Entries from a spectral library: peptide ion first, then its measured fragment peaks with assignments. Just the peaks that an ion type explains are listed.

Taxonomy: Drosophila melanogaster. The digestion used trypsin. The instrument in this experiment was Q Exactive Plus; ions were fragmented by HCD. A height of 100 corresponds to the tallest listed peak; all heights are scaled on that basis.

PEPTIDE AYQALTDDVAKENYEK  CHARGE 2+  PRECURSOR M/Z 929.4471
129.102/10.0 [y1-18]
130.086/10.7 [y1-17]
136.076/19.5 [imm Y]
147.113/19.2 [y1]
200.103/13.8 [int QA]
207.113/32.5 [a2]
235.108/23.0 [b2]
258.145/10.9 [y2-18]
276.156/11.8 [y2]
292.129/12.3 [int YQ]
313.187/4.7 [int QAL]
345.157/2.9 [b3-18]
363.166/74.1 [b3]
434.203/79.1 [b4]
439.219/10.6 [y3]
519.293/9.8 [a5]
547.288/23.7 [b5]
553.262/16.9 [y4]
630.320/5.2 [b6-18]
648.335/8.9 [b6]
656.309/4.9 [y11(2+)]
664.296/6.6 [y5-18]
682.304/22.2 [y5]
712.849/10.2 [y12(2+)]
748.364/21.3 [y13(2+)]
792.385/7.5 [y6-18]
803.392/17.1 [y14-18(2+)]
803.887/36.2 [y14-17(2+)]
810.396/21.6 [y6]
812.399/24.6 [y14(2+)]
881.437/27.5 [y7]
893.929/9.8 [y15(2+)]
920.440/16.7 [precursor-18(2+)]
959.451/3.5 [b9-18]
980.503/13.9 [y8]
1048.497/6.7 [b10]
1077.525/3.8 [y9-18]
1095.532/25.8 [y9]
1193.532/3.5 [y10-17]
1210.562/36.9 [y10]
1293.598/6.1 [y11-18]
1294.587/11.2 [y11-17]
1305.631/6.1 [b12]
1311.607/100.0 [y11]
1406.680/6.2 [y12-18]
1419.672/5.6 [b13]
1424.689/44.9 [y12]
1477.714/5.8 [y13-18]
1478.710/5.9 [y13-17]
1495.727/48.8 [y13]
1582.732/4.2 [b14]
1606.756/5.6 [y14-17]
1623.799/4.1 [y14]
1711.783/9.9 [b15]
Posterior probability: 99%

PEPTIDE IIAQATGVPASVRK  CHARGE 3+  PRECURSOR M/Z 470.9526
101.071/7.6 [imm Q]
129.102/29.1 [y1-18]
130.086/7.5 [y1-17]
141.102/7.7 [int PA-28]
147.113/10.8 [y1]
157.133/5.6 [int IA-28]
159.113/6.2 [int SV-28]
169.097/3.9 [int PA]
173.092/4.5 [int AT]
185.128/5.2 [int IA]
187.108/4.0 [int SV]
199.181/80.8 [a2]
200.103/28.6 [int AQ]
227.175/28.8 [b2]
258.145/4.2 [int TGV]
271.140/9.9 [int AQA]
313.186/5.5 [int IAQ]
325.186/4.0 [int GVPA]
329.183/4.5 [int ATGV]
329.206/69.3 [y6(2+)]
489.314/11.8 [y4]
493.293/13.3 [y10(2+)]
548.316/8.5 [y11-18(2+)]
557.324/7.1 [y11(2+)]
560.352/13.9 [y5]
583.833/4.9 [y12-18(2+)]
592.841/31.4 [y12(2+)]
637.366/4.8 [b7-18]
640.377/4.5 [y6-17]
649.381/6.0 [y13(2+)]
655.375/6.1 [b7]
657.404/100.0 [y6]
813.492/18.0 [y8]
914.543/16.3 [y9]
985.578/20.7 [y10]
Posterior probability: 99%